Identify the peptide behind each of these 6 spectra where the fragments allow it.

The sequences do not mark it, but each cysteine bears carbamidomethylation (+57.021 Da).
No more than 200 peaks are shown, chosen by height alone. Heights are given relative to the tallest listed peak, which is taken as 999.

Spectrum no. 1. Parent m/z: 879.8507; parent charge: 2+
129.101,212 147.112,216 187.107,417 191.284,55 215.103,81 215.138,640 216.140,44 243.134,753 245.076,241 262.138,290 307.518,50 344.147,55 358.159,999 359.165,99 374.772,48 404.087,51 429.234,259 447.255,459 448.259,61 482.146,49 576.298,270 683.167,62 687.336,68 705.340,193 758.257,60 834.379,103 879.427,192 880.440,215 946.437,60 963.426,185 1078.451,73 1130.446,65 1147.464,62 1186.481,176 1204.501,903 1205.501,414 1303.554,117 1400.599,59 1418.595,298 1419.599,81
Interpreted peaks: {"147.112": "y1 +K", "262.138": "y2 +D", "447.255": "y4 +GK", "576.298": "y5 +E", "705.340": "y6 +E", "834.379": "y7 +E", "963.426": "y8 +E", "1078.451": "y9 +D", "243.134": "b2 +IE", "358.159": "b3 +D", "129.101": "y1-H2O", "687.336": "y6-H2O", "1147.464": "y10-H3PO4", "1204.501": "y11-H3PO4", "1303.554": "y12-H3PO4", "1418.595": "y13-H3PO4", "215.138": "a2", "187.107": "int. DV-CO", "215.103": "int. DV", "245.076": "int. ED", "344.147": "int. EDV", "216.140": "a2 iso1", "359.165": "b3 iso1", "448.259": "y4 iso1", "1205.501": "y11-H3PO4 iso1", "1419.599": "y13-H3PO4 iso1"}
Best candidate: IEDVGS(ph)DEEEEGKDK
Conf.: confident
Runners-up: none in contention
Neutral mass: 1757.687 Da

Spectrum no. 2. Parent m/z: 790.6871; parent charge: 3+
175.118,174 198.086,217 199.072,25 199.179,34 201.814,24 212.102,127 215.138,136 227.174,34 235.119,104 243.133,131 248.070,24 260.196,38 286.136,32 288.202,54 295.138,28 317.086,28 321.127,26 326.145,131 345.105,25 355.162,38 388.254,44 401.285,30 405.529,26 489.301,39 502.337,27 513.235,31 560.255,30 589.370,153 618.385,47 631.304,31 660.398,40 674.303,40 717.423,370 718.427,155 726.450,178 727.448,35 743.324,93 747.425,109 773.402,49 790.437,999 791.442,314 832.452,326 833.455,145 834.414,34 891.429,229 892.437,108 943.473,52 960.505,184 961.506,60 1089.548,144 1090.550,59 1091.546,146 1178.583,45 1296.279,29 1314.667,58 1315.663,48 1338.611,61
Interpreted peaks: {"175.118": "y1 +R", "288.202": "y2 +L", "401.285": "y3 +I", "502.337": "y4 +T", "589.370": "y5 +S", "660.398": "y6 +A", "717.423": "y7 +G", "832.452": "y8 +D", "960.505": "y9 +Q", "1089.548": "y10 +E", "1314.667": "y12 +PQ", "943.473": "y9-NH3", "198.086": "b3-H2O", "295.138": "b4-H2O", "199.179": "int. IL-CO", "212.102": "int. PN", "215.138": "int. TI", "227.174": "int. IL", "235.119": "int. PH", "326.145": "int. PNN", "355.162": "int. PQE", "560.255": "int. PNNPH", "674.303": "int. PNNPHN", "718.427": "y7 iso1", "833.455": "y8 iso1", "961.506": "y9 iso1", "1090.550": "y10 iso1", "1315.663": "y12 iso1"}
Best candidate: GSAPNNPHNS(ph)PQEQDGASTILR
Conf.: probable
Runners-up: GS(ph)APNNPHNSPQEQDGASTILR (unlikely)
Neutral mass: 2369.039 Da

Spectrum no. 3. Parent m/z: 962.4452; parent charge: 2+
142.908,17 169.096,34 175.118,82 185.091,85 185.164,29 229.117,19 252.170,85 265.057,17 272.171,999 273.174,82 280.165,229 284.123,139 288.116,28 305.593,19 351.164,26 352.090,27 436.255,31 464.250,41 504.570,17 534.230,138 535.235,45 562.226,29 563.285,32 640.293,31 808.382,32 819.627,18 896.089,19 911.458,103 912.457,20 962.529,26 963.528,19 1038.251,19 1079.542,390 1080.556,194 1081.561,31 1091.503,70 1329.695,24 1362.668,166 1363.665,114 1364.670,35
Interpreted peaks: none
Best candidate: unassigned
Neutral mass: 1922.876 Da

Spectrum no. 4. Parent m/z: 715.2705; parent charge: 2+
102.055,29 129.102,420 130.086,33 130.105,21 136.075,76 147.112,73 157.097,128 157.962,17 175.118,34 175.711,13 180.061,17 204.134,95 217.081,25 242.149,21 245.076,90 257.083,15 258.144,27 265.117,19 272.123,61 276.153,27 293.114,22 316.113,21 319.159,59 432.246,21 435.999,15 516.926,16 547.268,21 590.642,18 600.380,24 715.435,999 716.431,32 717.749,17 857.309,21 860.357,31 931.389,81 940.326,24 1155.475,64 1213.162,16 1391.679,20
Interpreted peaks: {"147.112": "y1 +K", "204.134": "y2 +G", "319.159": "y3 +D", "432.246": "y4 +L", "547.268": "y5 +D", "157.097": "b2 +GV", "272.123": "b3 +D", "130.086": "y1-NH3", "860.357": "y8-H3PO4", "940.326": "y8-H2O", "931.389": "y9-H3PO4", "129.102": "a2", "217.081": "int. DE-CO", "245.076": "int. DE", "316.113": "int. DEA", "102.055": "E immonium", "130.105": "a2 iso1"}
Best candidate: GVDEAS(ph)DEDLDGK
Conf.: confident
Runners-up: none in contention
Neutral mass: 1428.526 Da

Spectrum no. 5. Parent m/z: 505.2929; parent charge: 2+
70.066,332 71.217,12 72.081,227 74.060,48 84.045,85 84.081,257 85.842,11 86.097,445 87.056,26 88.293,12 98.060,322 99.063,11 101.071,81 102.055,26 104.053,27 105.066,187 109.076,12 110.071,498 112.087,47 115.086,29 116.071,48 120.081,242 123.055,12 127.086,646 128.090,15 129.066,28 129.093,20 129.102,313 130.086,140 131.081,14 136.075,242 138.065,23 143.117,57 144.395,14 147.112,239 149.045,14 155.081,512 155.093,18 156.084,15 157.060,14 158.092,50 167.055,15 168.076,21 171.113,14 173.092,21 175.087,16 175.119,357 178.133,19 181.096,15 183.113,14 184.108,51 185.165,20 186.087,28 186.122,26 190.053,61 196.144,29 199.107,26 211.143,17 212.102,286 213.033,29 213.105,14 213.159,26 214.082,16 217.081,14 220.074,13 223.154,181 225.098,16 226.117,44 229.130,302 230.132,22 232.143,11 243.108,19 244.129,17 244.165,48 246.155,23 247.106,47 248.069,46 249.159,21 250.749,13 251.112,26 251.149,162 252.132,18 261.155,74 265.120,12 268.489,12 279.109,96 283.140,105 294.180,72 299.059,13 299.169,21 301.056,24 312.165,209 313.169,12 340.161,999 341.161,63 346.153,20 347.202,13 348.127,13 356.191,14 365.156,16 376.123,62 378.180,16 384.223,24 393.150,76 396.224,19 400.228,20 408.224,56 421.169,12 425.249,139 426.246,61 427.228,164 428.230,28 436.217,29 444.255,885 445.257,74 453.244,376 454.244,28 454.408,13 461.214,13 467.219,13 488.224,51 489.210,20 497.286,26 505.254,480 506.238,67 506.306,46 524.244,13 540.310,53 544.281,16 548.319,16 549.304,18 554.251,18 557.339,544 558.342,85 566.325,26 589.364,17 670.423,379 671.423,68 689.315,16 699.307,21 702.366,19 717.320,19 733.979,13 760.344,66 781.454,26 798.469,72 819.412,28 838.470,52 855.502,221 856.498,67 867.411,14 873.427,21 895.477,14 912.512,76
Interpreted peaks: {"175.119": "y1 +R", "158.092": "y1-NH3", "444.255": "y4-H3PO4", "524.244": "y4-H2O", "557.339": "y5-H3PO4", "670.423": "y6-H3PO4", "72.081": "V immonium", "74.060": "T immonium", "84.081": "K-NH3 immonium", "86.097": "L/I immonium", "112.087": "R-NH3 immonium", "445.257": "y4-H3PO4 iso1", "558.342": "y5-H3PO4 iso1", "671.423": "y6-H3PO4 iso1"}
Best candidate: KLIIVS(ph)TR
Conf.: likely
Runners-up: KLIIVST(ph)R (unlikely)
Neutral mass: 1008.571 Da

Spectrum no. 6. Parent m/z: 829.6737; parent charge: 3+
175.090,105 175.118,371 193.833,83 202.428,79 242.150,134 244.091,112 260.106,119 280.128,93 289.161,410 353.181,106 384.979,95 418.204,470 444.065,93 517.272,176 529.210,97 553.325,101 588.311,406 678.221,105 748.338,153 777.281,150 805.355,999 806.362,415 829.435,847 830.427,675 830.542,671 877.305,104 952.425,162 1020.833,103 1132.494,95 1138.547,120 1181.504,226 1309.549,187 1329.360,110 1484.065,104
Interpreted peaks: {"175.118": "y1 +R", "289.161": "y2 +N", "418.204": "y3 +E", "517.272": "y4 +V", "588.311": "y5 +A", "748.338": "y6 +C", "805.355": "y7 +G", "952.425": "y8 +F", "1181.504": "y10 +DN", "1309.549": "y11 +Q", "877.305": "b8", "280.128": "b3-NH3", "244.091": "int. QD", "260.106": "int. MQ", "678.221": "int. PSS(ph)PDN", "806.362": "y7 iso1"}
Best candidate: QAPSS(ph)PDNVAMQDNFGCAVENR
Conf.: likely
Runners-up: QAPS(ph)SPDNVAMQDNFGCAVENR (unlikely)
Neutral mass: 2485.999 Da

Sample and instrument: Organism(s): Xenopus tropicalis. Proteomes of Xenopus tropicalis embryos at stage 24 were compared after morpholino knockdown of emc1 versus control morpholino injection. The study addresses how loss of the ER membrane protein complex affects neural crest development. Label-free quantitation was used. Mass spectrometer: Q Exactive.